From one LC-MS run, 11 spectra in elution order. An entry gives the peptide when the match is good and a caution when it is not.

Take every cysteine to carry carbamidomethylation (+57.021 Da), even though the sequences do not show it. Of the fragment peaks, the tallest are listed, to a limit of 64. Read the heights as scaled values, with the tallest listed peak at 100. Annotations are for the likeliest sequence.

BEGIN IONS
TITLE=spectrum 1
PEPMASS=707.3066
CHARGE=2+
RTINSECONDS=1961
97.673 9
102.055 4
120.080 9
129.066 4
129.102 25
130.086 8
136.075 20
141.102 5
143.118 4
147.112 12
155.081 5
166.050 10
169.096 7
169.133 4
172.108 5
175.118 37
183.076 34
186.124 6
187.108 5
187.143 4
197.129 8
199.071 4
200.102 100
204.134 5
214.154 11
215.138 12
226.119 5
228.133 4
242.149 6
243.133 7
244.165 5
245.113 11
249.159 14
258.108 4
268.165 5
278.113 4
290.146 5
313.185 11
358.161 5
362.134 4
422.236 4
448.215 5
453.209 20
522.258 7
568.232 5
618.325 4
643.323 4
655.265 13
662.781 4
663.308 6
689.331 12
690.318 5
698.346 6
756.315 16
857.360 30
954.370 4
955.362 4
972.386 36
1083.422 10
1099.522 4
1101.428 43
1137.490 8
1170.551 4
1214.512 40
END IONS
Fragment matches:
102.055,imm. E
136.075,imm. Y
172.108,a2
175.118,y1
183.076,b2-17
200.102,b2
214.154,internal-QI-28
215.138,internal-IE-28
242.149,internal-QI
243.133,internal-IE
290.146,y2
313.185,b3
358.161,internal-IEN(deam)
453.209,y3
568.232,y4
655.265,y5
662.781,y11-18^2
756.315,y6
857.360,y7
954.370,y8-18
955.362,y8-17
972.386,y8
1083.422,y9-18
1101.428,y9
1214.512,y10
Matches:
#1 AQIEN(deam)TTSDYDR - very strong, 99%
Residues whose order the peaks leave open: A1-Q2

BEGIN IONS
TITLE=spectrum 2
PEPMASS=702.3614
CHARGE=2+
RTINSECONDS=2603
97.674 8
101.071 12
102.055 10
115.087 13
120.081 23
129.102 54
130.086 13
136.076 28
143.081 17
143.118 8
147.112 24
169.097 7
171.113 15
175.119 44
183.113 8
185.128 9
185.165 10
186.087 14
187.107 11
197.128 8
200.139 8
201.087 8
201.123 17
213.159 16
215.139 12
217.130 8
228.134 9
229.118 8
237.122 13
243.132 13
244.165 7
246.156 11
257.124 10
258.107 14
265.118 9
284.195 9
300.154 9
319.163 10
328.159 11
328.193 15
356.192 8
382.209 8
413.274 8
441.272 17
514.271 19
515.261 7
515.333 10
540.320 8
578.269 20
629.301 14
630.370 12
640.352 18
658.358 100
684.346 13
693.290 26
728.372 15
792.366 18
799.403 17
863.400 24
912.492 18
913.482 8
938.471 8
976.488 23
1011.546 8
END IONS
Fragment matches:
101.071,imm. Q
115.087,a2
143.081,b2
175.119,y1
246.156,y2
257.124,internal-AGQ
284.195,internal-VLA
328.159,b4
356.192,internal-AGQV
514.271,y5-64
540.320,b6
578.269,y5
629.301,y6-64
693.290,y6
728.372,y7-64
792.366,y7
799.403,y8-64
863.400,y8
912.492,y9-64
976.488,y9
Matches:
#1 AAGQVLAVDQGM(ox)AR isolated at M+1 - very strong, 99%
Residues whose order the peaks leave open: G3-Q4, Q10-M12

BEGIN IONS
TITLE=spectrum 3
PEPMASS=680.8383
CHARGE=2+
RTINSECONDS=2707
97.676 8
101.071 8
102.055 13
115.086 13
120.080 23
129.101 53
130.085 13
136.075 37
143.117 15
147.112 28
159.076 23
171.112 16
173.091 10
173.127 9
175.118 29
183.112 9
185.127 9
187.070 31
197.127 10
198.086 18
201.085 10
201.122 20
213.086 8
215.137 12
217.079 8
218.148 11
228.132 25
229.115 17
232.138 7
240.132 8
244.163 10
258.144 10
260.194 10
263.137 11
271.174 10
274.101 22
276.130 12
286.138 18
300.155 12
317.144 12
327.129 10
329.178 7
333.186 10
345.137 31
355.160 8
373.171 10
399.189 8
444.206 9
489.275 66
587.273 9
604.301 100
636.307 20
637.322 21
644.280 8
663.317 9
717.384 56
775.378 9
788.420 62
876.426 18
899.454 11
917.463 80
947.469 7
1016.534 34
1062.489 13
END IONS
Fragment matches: none
Matches: unidentified

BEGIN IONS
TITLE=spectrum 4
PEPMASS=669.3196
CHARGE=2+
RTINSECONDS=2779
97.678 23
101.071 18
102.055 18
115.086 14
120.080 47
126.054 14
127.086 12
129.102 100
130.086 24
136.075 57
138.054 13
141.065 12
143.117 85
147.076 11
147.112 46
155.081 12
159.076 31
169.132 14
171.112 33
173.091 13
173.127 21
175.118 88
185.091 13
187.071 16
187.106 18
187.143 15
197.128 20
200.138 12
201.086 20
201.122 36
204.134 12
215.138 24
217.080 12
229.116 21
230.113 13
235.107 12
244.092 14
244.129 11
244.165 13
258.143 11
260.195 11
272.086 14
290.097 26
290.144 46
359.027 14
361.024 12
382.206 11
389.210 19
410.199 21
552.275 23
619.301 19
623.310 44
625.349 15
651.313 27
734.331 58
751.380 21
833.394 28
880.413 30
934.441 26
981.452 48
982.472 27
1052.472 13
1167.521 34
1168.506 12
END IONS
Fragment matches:
101.071,imm. Q
102.055,imm. E
136.075,imm. Y
143.117,a2
171.112,b2
175.118,y1
258.143,a3
290.144,y2
389.210,y3
552.275,y4
623.310,y5
880.413,y7
981.452,y8
1167.521,y10
Matches:
#1 GLDATEQAYVDR - very strong, 99%
Residues whose order the peaks leave open: G1-L2, D3-A4, E6-Q7

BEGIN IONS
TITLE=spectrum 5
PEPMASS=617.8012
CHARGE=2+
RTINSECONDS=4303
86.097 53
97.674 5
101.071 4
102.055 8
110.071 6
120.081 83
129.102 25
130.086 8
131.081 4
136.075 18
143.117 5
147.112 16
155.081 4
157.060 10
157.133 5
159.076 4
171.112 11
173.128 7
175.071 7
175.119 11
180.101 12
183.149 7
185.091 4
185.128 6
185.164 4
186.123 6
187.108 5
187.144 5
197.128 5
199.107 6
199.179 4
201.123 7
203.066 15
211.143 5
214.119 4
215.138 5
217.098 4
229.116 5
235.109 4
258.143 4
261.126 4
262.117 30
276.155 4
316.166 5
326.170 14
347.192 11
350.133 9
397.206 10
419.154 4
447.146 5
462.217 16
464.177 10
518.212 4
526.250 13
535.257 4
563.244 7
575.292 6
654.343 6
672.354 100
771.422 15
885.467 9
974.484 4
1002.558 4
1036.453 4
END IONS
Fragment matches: none
Matches: no peptide assigned

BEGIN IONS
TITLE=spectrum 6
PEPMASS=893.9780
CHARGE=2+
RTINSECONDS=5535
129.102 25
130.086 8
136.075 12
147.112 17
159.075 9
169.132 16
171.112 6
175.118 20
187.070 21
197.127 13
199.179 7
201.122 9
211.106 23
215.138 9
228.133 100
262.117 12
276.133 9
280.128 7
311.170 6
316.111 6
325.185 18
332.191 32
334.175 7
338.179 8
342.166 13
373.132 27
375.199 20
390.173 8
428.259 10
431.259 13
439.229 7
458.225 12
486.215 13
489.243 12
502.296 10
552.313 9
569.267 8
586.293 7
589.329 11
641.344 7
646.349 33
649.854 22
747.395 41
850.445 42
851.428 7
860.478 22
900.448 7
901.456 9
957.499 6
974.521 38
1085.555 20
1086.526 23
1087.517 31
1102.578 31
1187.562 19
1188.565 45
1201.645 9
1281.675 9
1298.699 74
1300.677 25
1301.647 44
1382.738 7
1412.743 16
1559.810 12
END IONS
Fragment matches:
129.102,y1-18
130.086,y1-17
147.112,y1
159.075,internal-TG
169.132,internal-PV-28
171.112,internal-AV
197.127,internal-PV
211.106,b2-17
215.138,internal-LT
228.133,b2
262.117,internal-FN
276.133,internal-QF
311.170,internal-NPV
325.185,internal-PVQ
332.191,y3
375.199,b3
390.173,internal-QFN
431.259,y4
439.229,internal-NPVQ
489.243,b4
502.296,y5
552.313,internal-PVQNL
569.267,b5-17
586.293,b5
589.329,y6
641.344,y13-17^2
646.349,y7
649.854,y13^2
747.395,y8
860.478,y9
957.499,y10-17
974.521,y10
1085.555,y11-17
1102.578,y11
1201.645,y12
1281.675,y13-17
1298.699,y13
1412.743,y14
1559.810,y15
Matches:
#1 VQFNPVQNLTGSAVGQK - very strong, 99%
Residues whose order the peaks leave open: V1-Q2, G15-Q16

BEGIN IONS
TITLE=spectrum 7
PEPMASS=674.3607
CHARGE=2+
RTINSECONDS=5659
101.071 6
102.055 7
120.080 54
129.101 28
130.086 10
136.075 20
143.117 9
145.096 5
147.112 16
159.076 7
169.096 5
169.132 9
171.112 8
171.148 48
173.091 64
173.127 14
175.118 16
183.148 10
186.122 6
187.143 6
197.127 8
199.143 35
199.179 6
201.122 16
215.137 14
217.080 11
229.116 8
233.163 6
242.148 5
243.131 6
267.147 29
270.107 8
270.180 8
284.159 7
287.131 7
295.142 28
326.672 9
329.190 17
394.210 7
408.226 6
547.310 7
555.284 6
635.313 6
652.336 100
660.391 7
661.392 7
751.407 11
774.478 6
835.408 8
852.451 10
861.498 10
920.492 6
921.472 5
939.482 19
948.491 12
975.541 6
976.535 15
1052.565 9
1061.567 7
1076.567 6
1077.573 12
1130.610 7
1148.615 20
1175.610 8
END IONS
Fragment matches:
102.055,imm. E
120.080,imm. F
175.118,y1
267.147,a2
295.142,b2
326.672,y6^2
329.190,y3
408.226,b3
555.284,y5
635.313,y6-17
652.336,y6
751.407,y7
852.451,y8
921.472,y9-18
939.482,y9
1052.565,y10
Matches:
#1 FFLSTVPPEPGR isolated at M+1 - very strong, 99%
Residues whose order the peaks leave open: P8-E9, P10-G11

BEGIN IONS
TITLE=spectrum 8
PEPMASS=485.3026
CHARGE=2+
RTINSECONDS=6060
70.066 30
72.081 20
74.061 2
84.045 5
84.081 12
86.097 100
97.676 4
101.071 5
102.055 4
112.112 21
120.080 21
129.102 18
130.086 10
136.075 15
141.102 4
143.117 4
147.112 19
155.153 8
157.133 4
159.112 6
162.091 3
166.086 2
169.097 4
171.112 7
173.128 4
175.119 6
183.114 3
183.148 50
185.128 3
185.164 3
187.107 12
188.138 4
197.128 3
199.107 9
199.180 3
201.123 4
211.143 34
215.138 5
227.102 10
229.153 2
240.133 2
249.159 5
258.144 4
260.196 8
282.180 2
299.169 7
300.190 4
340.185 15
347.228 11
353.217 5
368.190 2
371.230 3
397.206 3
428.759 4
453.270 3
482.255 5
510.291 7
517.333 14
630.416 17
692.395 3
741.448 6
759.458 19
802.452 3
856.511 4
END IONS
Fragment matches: none
Matches: unidentified

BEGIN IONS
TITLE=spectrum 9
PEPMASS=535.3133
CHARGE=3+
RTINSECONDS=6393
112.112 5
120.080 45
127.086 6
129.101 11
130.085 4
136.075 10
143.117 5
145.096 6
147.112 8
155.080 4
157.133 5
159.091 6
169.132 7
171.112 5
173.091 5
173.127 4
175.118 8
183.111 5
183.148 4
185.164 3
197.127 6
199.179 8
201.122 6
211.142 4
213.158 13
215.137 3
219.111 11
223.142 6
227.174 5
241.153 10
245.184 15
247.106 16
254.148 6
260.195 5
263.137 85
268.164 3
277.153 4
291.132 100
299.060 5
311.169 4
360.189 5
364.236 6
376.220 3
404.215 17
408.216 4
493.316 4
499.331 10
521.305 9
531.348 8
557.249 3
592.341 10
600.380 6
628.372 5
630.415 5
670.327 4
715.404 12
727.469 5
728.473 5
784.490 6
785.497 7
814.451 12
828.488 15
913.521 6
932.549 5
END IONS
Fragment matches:
129.101,y1-18
130.085,y1-17
147.112,y1
159.091,imm. W
183.111,b2
254.148,b3
311.169,b4
408.216,b5
499.331,y4
521.305,b6
592.341,b7
628.372,y5
814.451,y6
913.521,y7
Matches:
#1 (+26)-VGAGPLAVVWEPVRK - weak, 40%

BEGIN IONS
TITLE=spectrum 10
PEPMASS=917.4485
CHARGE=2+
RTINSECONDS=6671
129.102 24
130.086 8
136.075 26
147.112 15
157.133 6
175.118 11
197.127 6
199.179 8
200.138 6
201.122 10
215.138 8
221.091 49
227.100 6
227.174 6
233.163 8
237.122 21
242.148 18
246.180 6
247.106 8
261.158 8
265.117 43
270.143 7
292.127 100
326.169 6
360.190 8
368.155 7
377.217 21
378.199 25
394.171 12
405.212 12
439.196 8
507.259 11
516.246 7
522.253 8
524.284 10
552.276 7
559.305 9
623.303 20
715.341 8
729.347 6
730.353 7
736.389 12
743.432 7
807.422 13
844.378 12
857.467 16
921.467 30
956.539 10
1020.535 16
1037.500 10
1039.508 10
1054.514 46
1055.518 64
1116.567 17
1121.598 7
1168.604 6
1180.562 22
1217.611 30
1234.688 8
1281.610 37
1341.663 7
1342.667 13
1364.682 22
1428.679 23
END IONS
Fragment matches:
129.102,y1-18
130.086,y1-17
136.075,imm. Y
147.112,y1
221.091,b2
242.148,internal-GAL
246.180,y2
292.127,b3
377.217,a4
405.212,b4
522.253,y4
524.284,a5
552.276,b5
559.305,y5-64
623.303,y5
736.389,y6
807.422,y7
857.467,y8-64
921.467,y8
956.539,y9-64
1020.535,y9
1116.567,y10-64
1180.562,y10
1217.611,y11-64
1281.610,y11
1364.682,y12-64
1428.679,y12
Matches:
#1 YGALFTCVNALTM(ox)EVK isolated at M+1 - very strong, 99%
Residues whose order the peaks leave open: Y1-G2, M13-E14

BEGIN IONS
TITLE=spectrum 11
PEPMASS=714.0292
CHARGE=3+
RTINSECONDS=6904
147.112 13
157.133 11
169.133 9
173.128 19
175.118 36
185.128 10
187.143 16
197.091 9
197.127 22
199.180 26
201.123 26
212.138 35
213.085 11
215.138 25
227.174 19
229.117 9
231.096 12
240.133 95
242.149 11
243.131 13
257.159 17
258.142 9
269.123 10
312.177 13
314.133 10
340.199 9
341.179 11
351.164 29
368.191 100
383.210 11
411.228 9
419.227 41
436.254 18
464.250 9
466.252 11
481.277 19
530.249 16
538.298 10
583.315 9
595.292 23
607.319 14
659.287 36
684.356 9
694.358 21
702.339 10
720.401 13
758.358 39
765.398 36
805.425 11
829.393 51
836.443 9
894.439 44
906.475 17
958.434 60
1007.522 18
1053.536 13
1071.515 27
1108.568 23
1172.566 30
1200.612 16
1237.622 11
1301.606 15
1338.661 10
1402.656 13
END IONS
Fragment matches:
173.128,internal-SL-28
175.118,y1
187.143,internal-LT-28
197.127,internal-LT-18
201.123,internal-SL
212.138,a2
213.085,internal-TE-18
215.138,internal-LT
229.117,internal-VE
231.096,internal-TE
240.133,b2
242.149,internal-QI
243.131,internal-LE
258.142,internal-IGS
312.177,y2
340.199,a3
351.164,b3-17
368.191,b3
383.210,y3
464.250,b4-17
466.252,y4-64
481.277,b4
530.249,y4
538.298,b5
595.292,y5-64
607.319,b6-18
659.287,y5
694.358,y6-64
720.401,b7-18
758.358,y6
765.398,y7-64
829.393,y7
894.439,y8-64
958.434,y8
1007.522,y9-64
1071.515,y9
1108.568,y10-64
1172.566,y10
1301.606,y11
1338.661,y12-64
1402.656,y12
Matches:
#1 (+26)-VNQIGSLTETLEAVEM(ox)AHR - strong, 85%
Residues whose order the peaks leave open: V1-N2, S6-L7

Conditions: Proteins were proteolysed with trypsin. Acquisition details: instrument Q Exactive Plus, fragmentation HCD.